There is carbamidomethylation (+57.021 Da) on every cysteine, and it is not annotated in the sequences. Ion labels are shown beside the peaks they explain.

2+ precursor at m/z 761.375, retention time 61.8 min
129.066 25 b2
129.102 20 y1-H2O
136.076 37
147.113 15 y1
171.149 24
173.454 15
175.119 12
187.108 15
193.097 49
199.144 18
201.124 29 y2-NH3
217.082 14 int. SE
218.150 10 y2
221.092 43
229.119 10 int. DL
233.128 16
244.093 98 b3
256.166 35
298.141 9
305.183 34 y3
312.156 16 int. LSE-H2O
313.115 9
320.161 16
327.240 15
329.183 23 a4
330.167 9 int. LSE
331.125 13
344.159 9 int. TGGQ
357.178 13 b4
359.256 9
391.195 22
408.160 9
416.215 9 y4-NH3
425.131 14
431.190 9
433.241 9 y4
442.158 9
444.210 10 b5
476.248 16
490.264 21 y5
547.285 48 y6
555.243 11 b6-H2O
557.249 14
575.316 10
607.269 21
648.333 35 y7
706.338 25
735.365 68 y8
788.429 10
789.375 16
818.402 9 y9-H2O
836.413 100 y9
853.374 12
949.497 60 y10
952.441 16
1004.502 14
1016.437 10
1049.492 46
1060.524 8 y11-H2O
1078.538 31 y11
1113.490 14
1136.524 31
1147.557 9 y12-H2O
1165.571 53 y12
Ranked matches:
  GADLSELTSTGGQSAK - 0.50
  GADLSEITSTGGQSAK - 0.50
The sequence fits with Ile and with Leu.
Likely interfering peptide: GYVSPYM[Oxidation]VTDSER, charge 2, m/z 760.34; its peaks: 175.119 y1, 221.092 b2, 320.161 b3, 391.195 y3, 607.269 y5, 706.338 y6, 853.374 y7, 1016.437 y8, 1113.490 y9

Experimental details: The biological material was derived from Fusobacterium nucleatum subsp. nucleatum ATCC 23726. Recorded for this sample: strain: ATCC 23726; material: cells; genome: NZ_CP028109.1. The digest was prepared with trypsin. The peptide ions were fragmented by HCD; the mass spectrometer was Orbitrap Fusion.